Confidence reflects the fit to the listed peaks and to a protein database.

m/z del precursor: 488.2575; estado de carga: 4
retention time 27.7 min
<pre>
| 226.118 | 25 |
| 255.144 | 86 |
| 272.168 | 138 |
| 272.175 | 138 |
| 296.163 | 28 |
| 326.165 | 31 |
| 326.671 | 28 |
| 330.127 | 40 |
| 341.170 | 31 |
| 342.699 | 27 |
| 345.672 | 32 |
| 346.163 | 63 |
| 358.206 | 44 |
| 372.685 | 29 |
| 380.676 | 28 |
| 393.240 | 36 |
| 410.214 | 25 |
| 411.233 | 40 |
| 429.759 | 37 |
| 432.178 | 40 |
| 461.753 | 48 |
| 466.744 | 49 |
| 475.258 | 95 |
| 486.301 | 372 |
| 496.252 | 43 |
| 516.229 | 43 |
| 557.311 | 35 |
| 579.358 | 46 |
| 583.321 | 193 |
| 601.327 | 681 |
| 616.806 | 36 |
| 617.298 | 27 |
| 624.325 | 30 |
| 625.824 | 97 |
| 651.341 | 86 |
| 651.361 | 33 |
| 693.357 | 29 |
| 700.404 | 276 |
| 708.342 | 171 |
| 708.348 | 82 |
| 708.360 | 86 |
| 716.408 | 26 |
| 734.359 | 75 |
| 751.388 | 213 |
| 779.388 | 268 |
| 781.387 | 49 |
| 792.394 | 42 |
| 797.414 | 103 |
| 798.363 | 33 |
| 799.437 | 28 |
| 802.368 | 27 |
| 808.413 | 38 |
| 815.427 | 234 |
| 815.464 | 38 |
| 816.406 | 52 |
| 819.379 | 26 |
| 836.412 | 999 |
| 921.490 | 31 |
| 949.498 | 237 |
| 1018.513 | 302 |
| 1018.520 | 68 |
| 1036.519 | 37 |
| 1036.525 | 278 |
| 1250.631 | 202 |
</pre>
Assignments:
ion	m/z
y2 +PR	272.168
y4 +TI	486.301
y5 +D	601.327
y6 +V	700.404
y7 +D	815.427
b3 +RHV	393.240
b6 +GSN	651.341
b6(2+)	326.165
b7 +G	708.348
b8 +A	779.388
b9 +G	836.412
b10 +L	949.498
b10(2+)	475.258
b11 +S	1036.525
b13 +VD	1250.631
b13(2+)	625.824
y2-NH3	255.144
y5-H2O	583.321
y7-H2O	797.414
b7-H2O(2+)	345.672
b7-NH3(2+)	346.163
b9-NH3	819.379
b10-NH3(2+)	466.744
b11-H2O	1018.520
b13-H2O(2+)	616.806
b13-NH3(2+)	617.298
a9	808.413
internal DVD	330.127
Rank 1: RHVGSNGAGLSVDVDTIPR
Match confidence: very high, 99%
Calculated mass: 1949.0079 Da; Intensity explained: 71%; Cleavages seen: 12 of 18; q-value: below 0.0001; Residues the ladder does not order: R1-V3, G4-N6, T16-I17, P18-R19

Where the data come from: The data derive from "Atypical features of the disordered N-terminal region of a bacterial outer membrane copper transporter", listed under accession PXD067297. Material from Caulobacter vibrioides NA1000 was analysed. The sample: strain: NA1000; medium: PYE. Digested with trypsin. The peptides were measured on timsTOF Pro.